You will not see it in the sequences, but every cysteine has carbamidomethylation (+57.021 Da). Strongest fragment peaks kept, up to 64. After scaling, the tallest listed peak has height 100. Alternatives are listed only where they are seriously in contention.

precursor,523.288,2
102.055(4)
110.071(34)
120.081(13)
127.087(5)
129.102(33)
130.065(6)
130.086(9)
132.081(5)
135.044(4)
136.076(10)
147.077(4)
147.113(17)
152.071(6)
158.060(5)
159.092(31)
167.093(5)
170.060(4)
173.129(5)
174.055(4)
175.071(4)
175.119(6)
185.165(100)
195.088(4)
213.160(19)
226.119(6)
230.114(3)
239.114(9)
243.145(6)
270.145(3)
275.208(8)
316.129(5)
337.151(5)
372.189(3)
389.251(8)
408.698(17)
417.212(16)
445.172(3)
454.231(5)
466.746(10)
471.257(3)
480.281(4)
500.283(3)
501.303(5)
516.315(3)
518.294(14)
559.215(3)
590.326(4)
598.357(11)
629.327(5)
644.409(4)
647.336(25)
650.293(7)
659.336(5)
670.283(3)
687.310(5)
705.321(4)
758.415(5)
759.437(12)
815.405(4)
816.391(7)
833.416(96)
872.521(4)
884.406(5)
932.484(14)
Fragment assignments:
147.113	y1
275.208	y2
389.251	y3
518.294	y4
647.336	y5
833.416	y6
417.212	y6^2
932.484	y7
466.746	y7^2
213.160	b2
129.102	y1-H2O
130.086	y1-NH3
500.283	y4-H2O
629.327	y5-H2O
815.405	y6-H2O
816.391	y6-NH3
408.698	y6-NH3^2
185.165	a2
243.145	internal-NK
316.129	internal-WE
372.189	internal-ENK
445.172	internal-WEE
559.215	internal-WEEN
102.055	imm(E)
159.092	imm(W)
Best candidate: LVWEENKK, very high
Elemental formula: C48H76N12O14 | Monoisotopic mass: 1044.5604 Da | Matched intensity: 66% | Bond coverage: 7 of 7 | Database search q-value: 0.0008 | Protein: Protein CTLA-2-alpha (Ctla2a, P12399) | Protein positions: 61-68 | Measured neutral mass: 1044.561 Da | Order not fixed by the main ion series: none

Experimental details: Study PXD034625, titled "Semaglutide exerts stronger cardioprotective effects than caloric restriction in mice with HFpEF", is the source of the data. The sample comes from Mus musculus. Proteins from plasma digested with trypsin, peptides fractionated offline (Dionex Ultimate 3000), separated by Easy-nLC 1200 and measured on Orbitrap Exploris 480 or Q Exactive HF; DDA library runs, DIA for samples. Recorded for this sample: material: blood plasma. Digestion enzyme: trypsin. Fragmentation mode: HCD.